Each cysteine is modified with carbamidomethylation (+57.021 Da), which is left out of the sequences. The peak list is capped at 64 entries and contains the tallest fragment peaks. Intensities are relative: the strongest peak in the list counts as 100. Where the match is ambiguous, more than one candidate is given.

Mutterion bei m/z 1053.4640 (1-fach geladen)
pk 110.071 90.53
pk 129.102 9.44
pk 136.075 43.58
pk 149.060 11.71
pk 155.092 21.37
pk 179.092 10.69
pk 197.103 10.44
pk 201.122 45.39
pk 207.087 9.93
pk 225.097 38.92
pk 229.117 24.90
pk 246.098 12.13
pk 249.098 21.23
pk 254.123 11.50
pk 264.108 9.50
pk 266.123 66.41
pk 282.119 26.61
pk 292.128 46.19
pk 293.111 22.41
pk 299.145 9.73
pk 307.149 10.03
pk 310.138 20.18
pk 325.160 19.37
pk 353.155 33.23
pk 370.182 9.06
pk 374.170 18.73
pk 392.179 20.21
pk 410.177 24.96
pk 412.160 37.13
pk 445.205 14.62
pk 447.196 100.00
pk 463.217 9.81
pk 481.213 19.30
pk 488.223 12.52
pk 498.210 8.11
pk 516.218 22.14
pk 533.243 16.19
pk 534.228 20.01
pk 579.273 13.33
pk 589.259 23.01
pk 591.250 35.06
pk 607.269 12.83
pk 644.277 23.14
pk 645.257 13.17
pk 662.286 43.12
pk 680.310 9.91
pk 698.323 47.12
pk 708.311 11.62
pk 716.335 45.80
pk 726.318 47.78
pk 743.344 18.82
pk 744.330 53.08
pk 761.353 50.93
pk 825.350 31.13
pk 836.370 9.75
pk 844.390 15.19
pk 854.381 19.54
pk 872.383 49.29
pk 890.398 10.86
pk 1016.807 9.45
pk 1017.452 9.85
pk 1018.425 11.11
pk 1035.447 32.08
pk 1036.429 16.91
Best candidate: EVYAGSHQY - 0.99
Calculated mass: 1052.4563 Da | Precursor mass error: +0.4 ppm | Matched intensity: 71% | Bond coverage: 7 of 8 | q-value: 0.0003 | Source protein: Golgi resident protein GCP60 (ACBD3, Q9H3P7) | Protein positions: 490-498 | Measured neutral mass: 1052.457 Da
Assignments: y3 at 447.20, immonium H at 110.07, internal HQ at 266.12, b7 at 744.33, b8 at 872.38, b7-H2O at 726.32, y2-H2O at 292.13, a7 at 716.34, a2 at 201.12, immonium Y at 136.08, y6 at 662.29, internal SH at 225.10, y5 at 591.25, internal SHQ at 353.16, p-H2O at 1035.45, y7 at 825.35, internal GSH at 282.12, internal GSHQ at 410.18, b2 at 229.12, y6-H2O at 644.28, b6-H2O at 589.26, y4-H2O at 516.22, b3 at 392.18, y2 at 310.14, y4 at 534.23, b8-H2O at 854.38, p-NH3 at 1036.43, a8 at 844.39, b4-H2O at 445.21, a6 at 579.27, y6-NH3 at 645.26, b6 at 607.27, internal SH-CO at 197.10, internal SH-H2O at 207.09, b4 at 463.22, internal GSH-H2O at 264.11

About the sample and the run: The sample: organism: Homo sapiens infected with Mycobacterium bovis BCG; strain: THP-1; material: macrophage-like cells (PMA-differentiated); treatment: infection with BCG-GFP; extract: HLA class I-bound peptides (W6/32 immunoprecipitation); fraction: pooled odd HPLC fractions. Digestion protocol: none (no protease). The mass spectrometer was Orbitrap Fusion Lumos.